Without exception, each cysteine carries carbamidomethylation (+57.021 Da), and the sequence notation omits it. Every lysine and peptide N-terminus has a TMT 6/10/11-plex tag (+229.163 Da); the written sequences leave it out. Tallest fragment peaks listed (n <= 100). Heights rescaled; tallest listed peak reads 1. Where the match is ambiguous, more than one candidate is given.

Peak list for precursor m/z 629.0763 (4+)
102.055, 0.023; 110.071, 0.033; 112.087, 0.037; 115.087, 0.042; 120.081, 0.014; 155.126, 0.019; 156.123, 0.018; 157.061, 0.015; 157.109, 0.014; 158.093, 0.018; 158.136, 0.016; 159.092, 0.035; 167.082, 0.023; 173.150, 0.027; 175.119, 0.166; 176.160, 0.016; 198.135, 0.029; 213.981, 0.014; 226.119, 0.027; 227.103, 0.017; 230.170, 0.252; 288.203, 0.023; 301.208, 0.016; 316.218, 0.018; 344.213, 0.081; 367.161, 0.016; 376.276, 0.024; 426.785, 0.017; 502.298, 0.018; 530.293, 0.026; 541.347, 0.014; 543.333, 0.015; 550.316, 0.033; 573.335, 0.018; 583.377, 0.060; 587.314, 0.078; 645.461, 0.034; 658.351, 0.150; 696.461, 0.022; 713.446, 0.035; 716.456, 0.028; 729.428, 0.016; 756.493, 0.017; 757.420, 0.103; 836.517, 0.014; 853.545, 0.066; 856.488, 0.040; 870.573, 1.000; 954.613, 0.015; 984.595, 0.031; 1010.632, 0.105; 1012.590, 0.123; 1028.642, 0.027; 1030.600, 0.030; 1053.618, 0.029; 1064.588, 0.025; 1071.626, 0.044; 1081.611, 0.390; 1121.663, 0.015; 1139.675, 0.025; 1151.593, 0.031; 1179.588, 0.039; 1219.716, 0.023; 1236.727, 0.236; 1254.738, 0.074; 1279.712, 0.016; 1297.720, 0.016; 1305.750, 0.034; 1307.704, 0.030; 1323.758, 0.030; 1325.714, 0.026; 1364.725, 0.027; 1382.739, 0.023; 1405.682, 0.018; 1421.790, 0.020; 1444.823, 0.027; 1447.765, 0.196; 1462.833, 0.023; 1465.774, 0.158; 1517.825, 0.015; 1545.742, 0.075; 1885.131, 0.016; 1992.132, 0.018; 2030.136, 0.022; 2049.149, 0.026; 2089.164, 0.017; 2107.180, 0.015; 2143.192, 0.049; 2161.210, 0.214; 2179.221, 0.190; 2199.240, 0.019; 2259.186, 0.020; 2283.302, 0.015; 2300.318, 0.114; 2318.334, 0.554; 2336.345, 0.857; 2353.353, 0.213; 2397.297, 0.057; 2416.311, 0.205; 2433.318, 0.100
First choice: NWGAVVRS[Phospho]PEGT[Phospho]PQKIR (confident, 99%)
PTMs: phosphorylation on S8 and phosphorylation on T12; Chemical formula: C99[13C]8H177N29[15N]2O34P2; Theoretical neutral mass: 2512.2759 Da; Intensity explained: 45%; Bonds covered: 13 of 16; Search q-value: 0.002; Order taken from the database: P9-E10, G11-T12, P13-Q14
Peak identities: y5 at 870.573 | b8-H3PO4 at 1081.611 | whole tag at 230.170 | y9-H3PO4 at 1236.727 | y1 at 175.119 | b4 at 658.351 | b7 at 1012.590 | y7-H3PO4 at 1010.632 | b5 at 757.420 | b1 at 344.213 | b3 at 587.314 | b12-H3PO4 at 1545.742 | y5-NH3 at 853.545 | int. PQK at 583.377 | b6 at 856.488 | b8 at 1179.588 | immonium R-NH3 at 112.087 | immonium W at 159.092 | y3 at 645.461 | a8 at 1151.593 | a7 at 984.595 | b10-H3PO4 at 1307.704 | b11-H3PO4 at 1364.725 | b2 at 530.293 | y8-H3PO4 at 1139.675 | immonium E at 102.055 | y2 at 288.203 | int. PQKI at 696.461 | y1-NH3 at 158.093 | a2 at 502.298 | a1 at 316.218 | b10 at 1405.682 | y4-NH3 at 756.493 | a5 at 729.428 | y1-H2O at 157.109

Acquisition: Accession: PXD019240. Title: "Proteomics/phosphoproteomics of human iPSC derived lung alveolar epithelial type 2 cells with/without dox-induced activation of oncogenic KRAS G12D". Sample: Homo sapiens. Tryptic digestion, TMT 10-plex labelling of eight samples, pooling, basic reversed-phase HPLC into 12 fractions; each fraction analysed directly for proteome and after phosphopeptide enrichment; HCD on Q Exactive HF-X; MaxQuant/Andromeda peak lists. Recorded for this sample: strain: iPSC line with NKX2-1 GFP and SFTPC tdTomato reporters; material: iPSC-derived alveolar epithelial type 2 cells; genotype: doxycycline-inducible KRAS G12D in AAVS1; extract: phosphopeptide enrichment; tmt mix: doxycycline vs vehicle. The protease used was trypsin. Note that the instrument was Q Exactive HF-X. Peaks come from MaxQuant's processed lists, in which most multiply charged fragments are given as 1+.